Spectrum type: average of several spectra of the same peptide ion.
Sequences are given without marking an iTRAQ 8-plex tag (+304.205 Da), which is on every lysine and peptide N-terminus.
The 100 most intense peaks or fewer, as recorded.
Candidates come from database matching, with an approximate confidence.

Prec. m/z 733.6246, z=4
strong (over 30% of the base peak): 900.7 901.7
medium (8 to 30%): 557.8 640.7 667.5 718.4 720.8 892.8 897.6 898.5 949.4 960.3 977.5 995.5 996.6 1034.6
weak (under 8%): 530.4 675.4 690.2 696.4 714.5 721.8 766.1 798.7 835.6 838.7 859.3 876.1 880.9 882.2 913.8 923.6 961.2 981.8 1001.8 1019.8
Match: ESPYLTHPIFNMYHTEHELLR
Estimated probability: 0.90
Calculated mass: 2930.4692 Da | Bond coverage: 7 of 20 | Residues the ladder does not order: E1-L5, P8-Y13, T15-E16, E18-R21
Peak labels:
y(4)+: 530.4
y(5)+: 667.5
y(7)+: 897.6
y(7)+ M+1: 898.5
y(14)++: 900.7
b(13)++: 949.4
b(6)-H2O+: 977.5
b(6)+: 995.5
b(6)+ M+1: 996.6
y(16)++: 1019.8
y(8)+: 1034.6

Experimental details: Species: Arabidopsis thaliana. Method used for fragmentation: CID. Fragment m/z values are accurate only to about 0.5.